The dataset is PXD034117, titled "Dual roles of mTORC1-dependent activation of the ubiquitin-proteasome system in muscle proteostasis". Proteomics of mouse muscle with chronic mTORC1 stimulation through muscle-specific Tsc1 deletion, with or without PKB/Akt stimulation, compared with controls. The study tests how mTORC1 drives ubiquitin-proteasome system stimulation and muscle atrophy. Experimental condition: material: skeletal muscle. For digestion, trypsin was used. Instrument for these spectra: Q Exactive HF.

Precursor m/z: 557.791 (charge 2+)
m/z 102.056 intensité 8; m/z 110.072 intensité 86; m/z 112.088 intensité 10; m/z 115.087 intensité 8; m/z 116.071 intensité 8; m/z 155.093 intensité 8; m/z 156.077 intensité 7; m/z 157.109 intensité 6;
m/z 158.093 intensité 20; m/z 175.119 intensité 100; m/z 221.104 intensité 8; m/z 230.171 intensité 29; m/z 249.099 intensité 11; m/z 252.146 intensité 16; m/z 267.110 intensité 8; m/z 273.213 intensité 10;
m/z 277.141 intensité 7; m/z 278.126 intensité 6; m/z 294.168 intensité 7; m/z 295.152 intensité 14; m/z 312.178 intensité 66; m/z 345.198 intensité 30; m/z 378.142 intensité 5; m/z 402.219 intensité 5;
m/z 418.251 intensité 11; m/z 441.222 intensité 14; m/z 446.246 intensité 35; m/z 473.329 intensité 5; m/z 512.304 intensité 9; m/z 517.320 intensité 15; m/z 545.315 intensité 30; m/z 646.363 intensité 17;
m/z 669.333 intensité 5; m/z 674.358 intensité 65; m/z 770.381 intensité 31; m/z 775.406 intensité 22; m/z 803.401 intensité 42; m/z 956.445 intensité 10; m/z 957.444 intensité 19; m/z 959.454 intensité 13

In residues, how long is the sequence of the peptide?
Length: 7 residues.

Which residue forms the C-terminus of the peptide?
Arginine, symbol R.

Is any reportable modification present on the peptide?
Yes, specifically a TMT 6/10/11-plex tag on the N-terminus.

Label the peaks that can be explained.
y1 +R 175.119
y2 +H 312.178
y3 +E 441.222
y5 +VE 669.333
y6 +T 770.381
b1 +[+229.1629]-D 345.198
b2 +T 446.246
b3 +V 545.315
b4 +E 674.358
b5 +E 803.401
y1-H2O 157.109
y1-NH3 158.093
y2-H2O 294.168
y2-NH3 295.152
a2 418.251
a3 517.320
a4 646.363
a5 775.406
int. EH-H2O 249.099
int. EH 267.110
immonium E 102.056
immonium H 110.072
immonium R-NH3 112.088
intact tag 230.171

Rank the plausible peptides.
[+229.1629]-DTVEEHR - very high, 99%